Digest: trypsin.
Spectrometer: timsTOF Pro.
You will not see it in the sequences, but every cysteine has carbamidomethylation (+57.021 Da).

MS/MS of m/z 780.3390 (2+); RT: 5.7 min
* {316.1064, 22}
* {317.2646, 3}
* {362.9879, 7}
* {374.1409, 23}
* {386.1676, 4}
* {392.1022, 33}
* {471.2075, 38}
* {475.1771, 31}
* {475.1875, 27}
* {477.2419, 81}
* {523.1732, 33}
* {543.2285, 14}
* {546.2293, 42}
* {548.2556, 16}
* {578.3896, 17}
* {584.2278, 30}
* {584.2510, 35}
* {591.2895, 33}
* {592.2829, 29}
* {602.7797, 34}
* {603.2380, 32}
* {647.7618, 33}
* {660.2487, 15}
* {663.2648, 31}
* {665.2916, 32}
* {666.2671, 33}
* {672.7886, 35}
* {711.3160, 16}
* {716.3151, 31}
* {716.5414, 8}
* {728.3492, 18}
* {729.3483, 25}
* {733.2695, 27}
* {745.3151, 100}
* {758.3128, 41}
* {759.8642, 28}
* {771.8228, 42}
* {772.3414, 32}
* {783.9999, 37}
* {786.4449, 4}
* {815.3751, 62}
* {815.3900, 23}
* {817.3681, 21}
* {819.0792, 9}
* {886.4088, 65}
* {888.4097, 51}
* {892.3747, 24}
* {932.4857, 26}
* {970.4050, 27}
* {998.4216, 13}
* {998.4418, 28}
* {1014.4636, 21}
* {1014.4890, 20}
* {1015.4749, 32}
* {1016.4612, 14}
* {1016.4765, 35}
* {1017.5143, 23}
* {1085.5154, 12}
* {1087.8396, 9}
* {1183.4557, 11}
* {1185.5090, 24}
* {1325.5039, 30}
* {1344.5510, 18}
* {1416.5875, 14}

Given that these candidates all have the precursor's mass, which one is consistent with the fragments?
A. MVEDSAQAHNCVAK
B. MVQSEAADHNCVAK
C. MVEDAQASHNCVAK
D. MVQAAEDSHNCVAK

Final answer: C, MVEDAQASHNCVAK.

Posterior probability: 99%
Annotation:
mz,ion
386.1676,int(DAQA)
475.1875,b4
477.2419,y4
546.2293,b5
591.2895,y5
663.2648,b12-NH3++
665.2916,y12++
711.3160,y6-NH3
728.3492,y6
745.3151,b7
771.8228,precursor-NH3++
815.3900,y7
886.4088,y8
1014.4890,y9
1085.5154,y10
1325.5039,b12-NH3